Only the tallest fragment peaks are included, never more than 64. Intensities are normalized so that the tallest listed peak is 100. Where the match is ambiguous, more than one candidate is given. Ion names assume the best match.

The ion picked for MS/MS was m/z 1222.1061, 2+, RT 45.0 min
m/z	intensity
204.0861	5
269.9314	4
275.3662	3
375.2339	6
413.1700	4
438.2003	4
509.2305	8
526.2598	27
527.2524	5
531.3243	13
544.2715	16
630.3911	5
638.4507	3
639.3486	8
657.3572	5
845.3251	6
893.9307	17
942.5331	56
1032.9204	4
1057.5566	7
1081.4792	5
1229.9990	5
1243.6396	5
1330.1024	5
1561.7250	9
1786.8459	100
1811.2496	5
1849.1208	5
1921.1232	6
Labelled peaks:
ion	m/z
y_17+	1786.8459
y_10+	942.5331
b_6-H2O+	526.2598
y_17++	893.9307
b_6+	544.2715
y_5+	531.3243
y_15+	1561.7250
b_7-H2O+	639.3486
y_11+	1057.5566
y_3+	375.2339
b_7+	657.3572
y_12+	1243.6396
y_6+	630.3911
Shortlist:
- SLGSQALPQGC[+57.0215]TWDGPSAVGVVTR: very likely
Formula: C104H167N31O35S
Calculated mass: 2442.1962 Da
Mass error: +0.6 ppm
Protein match: Uncharacterized protein (TGGT1_283540, S7UNI0)
Species: Toxoplasma gondii
Measured neutral mass: 2442.198 Da

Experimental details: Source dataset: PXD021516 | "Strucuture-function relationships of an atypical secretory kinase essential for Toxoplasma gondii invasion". Sample: Toxoplasma gondii GT1. Toxoplasma gondii tachyzoites with the rhoptry kinase RON13 knocked down were compared with parental parasites. RON4 was immunoprecipitated and analysed by mass spectrometry to study the RON complex. The study aims to show how RON13 affects phosphorylation and invasion. Digestion was done with trypsin. The data come from Q Exactive Plus.